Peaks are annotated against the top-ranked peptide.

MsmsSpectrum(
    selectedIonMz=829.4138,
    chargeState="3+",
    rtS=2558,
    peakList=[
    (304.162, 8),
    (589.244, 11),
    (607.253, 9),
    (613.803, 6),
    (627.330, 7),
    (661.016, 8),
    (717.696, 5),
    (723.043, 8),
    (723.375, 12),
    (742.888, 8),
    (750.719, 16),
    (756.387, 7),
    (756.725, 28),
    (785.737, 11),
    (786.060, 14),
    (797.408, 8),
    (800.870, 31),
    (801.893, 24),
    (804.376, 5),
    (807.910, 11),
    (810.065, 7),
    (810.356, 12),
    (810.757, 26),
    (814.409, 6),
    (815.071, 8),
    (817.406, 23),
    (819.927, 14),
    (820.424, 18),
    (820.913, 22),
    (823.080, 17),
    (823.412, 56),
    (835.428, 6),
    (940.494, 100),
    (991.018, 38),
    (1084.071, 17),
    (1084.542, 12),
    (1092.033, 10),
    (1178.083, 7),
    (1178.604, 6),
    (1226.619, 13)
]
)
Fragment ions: 304.162 = y2, 589.244 = b5-H2O, 607.253 = b5, 723.043 = y17³⁺, 723.375 = y17³⁺+i, 756.725 = y18³⁺, 785.737 = y19³⁺, 817.406 = b7, 823.412 = precursor-H2O³⁺, 835.428 = y6, 940.494 = y15²⁺, 991.018 = y16²⁺, 1084.071 = y17²⁺, 1092.033 = b18²⁺, 1178.083 = y19²⁺
Ranking: {"MSTWTPLNHQLLNDRVFEER": "90%"}
Modifications: none; Calculated mass: 2485.2172 Da; Precursor mass error: +0.9 ppm

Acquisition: Sample conditions: run type: standard. Fragmentation technique: HCD. The sample consists of synthetic peptides.